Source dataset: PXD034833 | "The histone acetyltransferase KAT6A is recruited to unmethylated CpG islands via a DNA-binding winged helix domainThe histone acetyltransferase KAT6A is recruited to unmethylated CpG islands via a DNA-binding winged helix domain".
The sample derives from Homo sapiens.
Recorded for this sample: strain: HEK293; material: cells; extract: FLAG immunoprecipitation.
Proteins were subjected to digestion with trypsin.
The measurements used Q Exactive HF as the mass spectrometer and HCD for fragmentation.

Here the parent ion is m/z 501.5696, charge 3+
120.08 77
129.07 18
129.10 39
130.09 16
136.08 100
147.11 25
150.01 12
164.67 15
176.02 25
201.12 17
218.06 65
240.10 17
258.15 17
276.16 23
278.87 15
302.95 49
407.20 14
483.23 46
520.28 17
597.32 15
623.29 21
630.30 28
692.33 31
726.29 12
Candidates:
1. EQSRFYGDLMEK (very high, 99%)
Elemental formula: C65H99N17O22S
Error: -0.1 ppm
Bonds covered: 6 of 11
From protein: Probable ATP-dependent RNA helicase DDX23 (DDX23, Q9BUQ8)
Residues: 315-326
Species: Homo sapiens
Precursor neutral mass: 1501.687 Da
Stretches of unproven order: E1-Q2, S3-Y6, G7-D8
Peak identities: 147.11 (y1), 276.16 (y2), 407.20 (y3), 520.28 (y4), 692.33 (y6), 623.29 (y10(2+)), 129.10 (y1-H2O), 130.09 (y1-NH3), 258.15 (y2-H2O), 240.10 (b2-H2O), 483.23 (b4-H2O), 630.30 (b5-H2O), 120.08 (F immonium), 136.08 (Y immonium)